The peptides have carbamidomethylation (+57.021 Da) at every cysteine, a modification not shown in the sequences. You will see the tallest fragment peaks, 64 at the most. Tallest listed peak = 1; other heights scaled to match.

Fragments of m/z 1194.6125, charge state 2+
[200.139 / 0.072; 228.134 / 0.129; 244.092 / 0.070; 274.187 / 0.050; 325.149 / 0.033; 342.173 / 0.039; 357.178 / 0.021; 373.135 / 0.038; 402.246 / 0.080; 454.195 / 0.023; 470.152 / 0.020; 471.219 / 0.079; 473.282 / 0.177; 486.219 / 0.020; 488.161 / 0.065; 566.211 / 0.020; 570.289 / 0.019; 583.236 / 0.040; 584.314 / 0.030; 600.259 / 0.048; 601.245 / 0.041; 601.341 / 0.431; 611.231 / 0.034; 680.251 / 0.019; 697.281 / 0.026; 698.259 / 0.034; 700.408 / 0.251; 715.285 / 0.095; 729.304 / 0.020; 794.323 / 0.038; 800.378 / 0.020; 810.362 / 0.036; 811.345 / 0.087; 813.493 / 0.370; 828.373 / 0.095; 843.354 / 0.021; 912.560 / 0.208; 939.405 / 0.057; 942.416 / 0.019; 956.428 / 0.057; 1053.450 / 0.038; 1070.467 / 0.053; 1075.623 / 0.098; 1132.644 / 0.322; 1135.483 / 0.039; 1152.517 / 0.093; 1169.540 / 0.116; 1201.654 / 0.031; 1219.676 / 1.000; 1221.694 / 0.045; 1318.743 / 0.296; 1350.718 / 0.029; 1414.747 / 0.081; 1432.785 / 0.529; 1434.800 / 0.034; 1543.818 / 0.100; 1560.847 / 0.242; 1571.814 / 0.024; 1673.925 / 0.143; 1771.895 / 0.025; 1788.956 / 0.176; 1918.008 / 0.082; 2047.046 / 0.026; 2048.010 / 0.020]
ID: NLNEEDLQNVSGYVLVQAQVR (99%)
PTMs: none
Calculated mass: 2387.2081 Da
Backbone bonds with an ion: 18 of 20
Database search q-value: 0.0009
Observed mass: 2387.210 Da
Order not shown by the fragments: N1-L2, V20-R21
Peak identities:
1219.676 → y11
1432.785 → y13
601.341 → y5
813.493 → y7
1132.644 → y10
1318.743 → y12
700.408 → y6
1560.847 → y14
912.560 → y8
473.282 → y4
1788.956 → y16
1673.925 → y15
228.134 → b2
1169.540 → b10
1543.818 → y14-NH3
1075.623 → y9
828.373 → b7
715.285 → b6
1152.517 → b10-NH3
811.345 → b7-NH3
1918.008 → y17
402.246 → y3
471.219 → b4
200.139 → a2
244.092 → int. NE
488.161 → int. NEED
956.428 → b8
939.405 → b8-NH3
1070.467 → b9
274.187 → y2
600.259 → b5
583.236 → b5-NH3
342.173 → b3
1053.450 → b9-NH3
373.135 → int. NEE
810.362 → b7-H2O
698.259 → b6-NH3
325.149 → b3-NH3
584.314 → y5-NH3
2047.046 → y18
697.281 → b6-H2O
454.195 → b4-NH3
357.178 → int. LNE
486.219 → int. LNEE
800.378 → a7

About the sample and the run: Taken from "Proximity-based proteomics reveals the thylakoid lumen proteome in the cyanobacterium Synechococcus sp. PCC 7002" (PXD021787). The study's record names Synechococcus sp. and Picosynechococcus sp. PCC 7002. Sample details: strain: PCC 7002; material: cells; medium: A+ medium, 37 °C, continuous light; treatment: biotin-phenol 2.5 mM 30 min then H2O2 10 mM 1 min (APEX2 labelling); extract: streptavidin enrichment of biotinylated proteins, on-bead trypsin digest. Protein digestion was performed with trypsin. Acquired on Q Exactive HF-X. Peaks come from MaxQuant's processed lists, in which most multiply charged fragments are given as 1+.